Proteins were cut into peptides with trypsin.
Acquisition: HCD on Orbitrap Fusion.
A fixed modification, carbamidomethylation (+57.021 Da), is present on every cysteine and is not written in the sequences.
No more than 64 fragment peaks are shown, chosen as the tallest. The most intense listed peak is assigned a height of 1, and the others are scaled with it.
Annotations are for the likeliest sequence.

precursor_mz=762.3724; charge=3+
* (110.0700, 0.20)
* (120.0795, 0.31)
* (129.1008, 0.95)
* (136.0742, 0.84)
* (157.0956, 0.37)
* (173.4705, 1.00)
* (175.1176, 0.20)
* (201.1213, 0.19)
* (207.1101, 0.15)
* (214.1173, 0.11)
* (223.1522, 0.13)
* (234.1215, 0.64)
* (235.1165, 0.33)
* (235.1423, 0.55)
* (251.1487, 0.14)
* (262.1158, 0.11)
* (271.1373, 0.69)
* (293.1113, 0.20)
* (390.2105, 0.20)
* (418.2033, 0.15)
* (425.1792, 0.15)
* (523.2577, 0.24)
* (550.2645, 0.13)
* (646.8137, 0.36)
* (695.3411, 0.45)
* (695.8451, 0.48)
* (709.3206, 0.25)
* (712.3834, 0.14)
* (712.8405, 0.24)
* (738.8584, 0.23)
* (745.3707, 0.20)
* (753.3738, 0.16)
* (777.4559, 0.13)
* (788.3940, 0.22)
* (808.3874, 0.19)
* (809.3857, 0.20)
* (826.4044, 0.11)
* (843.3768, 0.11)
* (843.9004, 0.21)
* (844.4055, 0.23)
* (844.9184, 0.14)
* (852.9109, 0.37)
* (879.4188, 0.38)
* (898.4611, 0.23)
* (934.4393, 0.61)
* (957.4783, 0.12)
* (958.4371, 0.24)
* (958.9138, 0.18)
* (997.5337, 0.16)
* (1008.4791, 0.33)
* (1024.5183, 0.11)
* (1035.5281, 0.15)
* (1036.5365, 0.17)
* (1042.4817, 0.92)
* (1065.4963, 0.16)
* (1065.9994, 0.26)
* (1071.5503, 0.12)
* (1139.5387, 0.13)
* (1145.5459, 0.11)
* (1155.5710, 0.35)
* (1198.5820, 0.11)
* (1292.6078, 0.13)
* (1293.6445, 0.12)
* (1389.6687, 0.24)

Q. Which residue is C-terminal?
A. Arginine, written R.

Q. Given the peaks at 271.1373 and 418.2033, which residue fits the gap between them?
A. Peak-to-peak difference 147.0660; matches phenylalanine (F), residue mass 147.0684.

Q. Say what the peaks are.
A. 175.1176 y1 +R | 523.2577 y4 +NAY | 709.3206 y6 +AD | 808.3874 y7 +V | 879.4188 y8 +A | 1042.4817 y9 +Y | 1155.5710 y10 +I | 1292.6078 y11 +H | 646.8137 y11^2+ | 1389.6687 y12 +P | 695.3411 y12^2+ | 738.8584 y13^2+ +S | 788.3940 y14^2+ +V | 852.9109 y15^2+ +E | 934.4393 y16^2+ +Y | 157.0956 b2 +GV | 271.1373 b3 +N | 418.2033 b4 +F | 809.3857 b7 +YEV | 843.9004 y15-H2O^2+ | 844.4055 y15-NH3^2+ | 129.1008 a2 | 390.2105 a4 | 214.1173 internal VN | 223.1522 internal HI-CO | 234.1215 internal NF-CO | 235.1165 internal PH | 251.1487 internal HI | 262.1158 internal NF | 293.1113 internal YE | 425.1792 internal NFY | 110.0700 Imm-H | 120.0795 Imm-F | 136.0742 Imm-Y | 695.8451 y12^2+ iso1

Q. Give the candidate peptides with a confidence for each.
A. GVNFYEVSPHIYAVADNAYR, secure, 99%